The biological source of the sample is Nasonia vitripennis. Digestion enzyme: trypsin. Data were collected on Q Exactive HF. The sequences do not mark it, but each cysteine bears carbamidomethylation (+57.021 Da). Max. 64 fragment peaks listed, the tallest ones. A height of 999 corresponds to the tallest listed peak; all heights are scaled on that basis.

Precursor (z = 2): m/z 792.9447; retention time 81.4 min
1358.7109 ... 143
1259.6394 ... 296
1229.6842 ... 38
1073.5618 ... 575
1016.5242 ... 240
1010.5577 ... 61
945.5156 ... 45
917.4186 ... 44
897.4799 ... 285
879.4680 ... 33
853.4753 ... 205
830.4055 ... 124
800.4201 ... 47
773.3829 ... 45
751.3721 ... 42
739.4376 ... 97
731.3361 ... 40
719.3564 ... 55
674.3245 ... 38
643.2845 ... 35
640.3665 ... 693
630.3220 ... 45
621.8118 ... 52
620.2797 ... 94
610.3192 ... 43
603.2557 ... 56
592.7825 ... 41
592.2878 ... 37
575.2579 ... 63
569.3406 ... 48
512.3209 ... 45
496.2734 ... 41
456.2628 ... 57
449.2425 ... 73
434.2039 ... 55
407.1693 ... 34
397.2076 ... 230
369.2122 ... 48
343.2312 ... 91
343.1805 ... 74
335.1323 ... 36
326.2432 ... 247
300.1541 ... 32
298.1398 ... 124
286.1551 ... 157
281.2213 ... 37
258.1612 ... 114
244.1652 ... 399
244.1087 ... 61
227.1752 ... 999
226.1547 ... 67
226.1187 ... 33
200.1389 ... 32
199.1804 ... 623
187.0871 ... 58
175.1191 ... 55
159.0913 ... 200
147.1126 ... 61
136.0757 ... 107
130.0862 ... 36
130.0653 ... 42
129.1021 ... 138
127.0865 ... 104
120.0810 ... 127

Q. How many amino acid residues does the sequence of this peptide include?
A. The peptide has 14 residues.

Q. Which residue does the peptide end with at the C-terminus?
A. That is lysine (K).

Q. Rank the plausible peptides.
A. IIVWGYNVPAEVPK, 99%

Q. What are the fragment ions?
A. {"y1+": 147.1126, "y2+": 244.1652, "y3+": 343.2312, "y6+": 640.3665, "y7+": 739.4376, "y8+": 853.4753, "y10+": 1073.5618, "y11+": 1259.6394, "y11++": 630.3220, "y12+": 1358.7109, "b2+": 227.1752, "b3+": 326.2432, "b4+": 512.3209, "b5+": 569.3406, "b8+": 945.5156, "y1-H2O+": 129.1021, "y1-NH3+": 130.0862, "y2-H2O+": 226.1547, "y11-NH3++": 621.8118, "a2+": 199.1804, "int WG": 244.1087, "int VW-CO": 258.1612, "int VW": 286.1551, "int PAE": 298.1398, "int AEV": 300.1541, "int GYN": 335.1323, "int VPAE": 397.2076, "int WGY": 407.1693, "int GYNV": 434.2039, "int IVWG": 456.2628, "immonium Y": 136.0757, "immonium W": 159.0913}

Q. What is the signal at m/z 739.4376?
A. m/z 739.4376 = y7+; the last 7 residues (VPAEVPK), charge 1+.

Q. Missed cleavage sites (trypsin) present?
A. The peptide contains none.